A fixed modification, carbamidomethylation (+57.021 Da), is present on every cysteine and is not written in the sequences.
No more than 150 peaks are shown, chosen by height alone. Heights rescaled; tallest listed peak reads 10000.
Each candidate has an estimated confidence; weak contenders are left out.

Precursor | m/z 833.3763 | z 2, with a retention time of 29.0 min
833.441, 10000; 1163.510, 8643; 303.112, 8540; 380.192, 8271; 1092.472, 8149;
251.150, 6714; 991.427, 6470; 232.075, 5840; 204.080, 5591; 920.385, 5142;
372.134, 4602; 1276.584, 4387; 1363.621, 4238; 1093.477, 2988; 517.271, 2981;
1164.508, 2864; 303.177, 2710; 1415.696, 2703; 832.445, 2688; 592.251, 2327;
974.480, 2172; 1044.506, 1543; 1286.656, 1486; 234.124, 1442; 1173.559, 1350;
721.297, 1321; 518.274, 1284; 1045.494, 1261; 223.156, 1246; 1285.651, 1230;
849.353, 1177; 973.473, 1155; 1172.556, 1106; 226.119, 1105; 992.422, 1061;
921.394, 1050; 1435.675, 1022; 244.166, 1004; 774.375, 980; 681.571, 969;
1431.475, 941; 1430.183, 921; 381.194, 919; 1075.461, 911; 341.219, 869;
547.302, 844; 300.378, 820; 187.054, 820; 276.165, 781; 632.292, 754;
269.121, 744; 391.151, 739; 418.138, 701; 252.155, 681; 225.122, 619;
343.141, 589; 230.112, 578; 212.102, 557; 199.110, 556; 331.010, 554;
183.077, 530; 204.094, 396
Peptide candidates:
1) CAASLATAAQECEQR: 90%
Modifications: only the fixed ones
Chemical formula: C64H108N22O26S2
Share of listed intensity explained: 54%
Bonds covered: 11 of 14
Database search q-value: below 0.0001
Source protein: Transmembrane protein (LMXM_31_0330, E9B2F4)
Protein positions: 722-736
Protein's organism: Leishmania mexicana
Neutral mass: 1664.738 Da
Assigned peaks:
y2 303.177
y4 592.251
y5 721.297
y6 849.353
y7 920.385
y8 991.427
y9 1092.472
y10 1163.510
y11 1276.584
y12 1363.621
b2 232.075
b3 303.112
y9-NH3 1075.461
b4-H2O 372.134
a2 204.080
int. AAS-H2O 212.102
int. AAS 230.112
int. QEC 418.138
y7 13C 921.394
y9 13C 1093.477
y10 13C 1164.508

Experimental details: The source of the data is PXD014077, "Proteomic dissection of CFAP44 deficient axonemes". Species: Leishmania mexicana MHOM/GT/2001/U1103. Recorded for this sample: strain: MHOM/GT/2001/U1103 Cas9 T7; material: flagellar skeletons (axonemes) of promastigotes; genotype: parental (Cas9 T7); extract: detergent- and salt-insoluble flagellar skeleton fraction. Peptides were produced with trypsin as the protease. Instrument used: Q Exactive. Fragmentation used: HCD.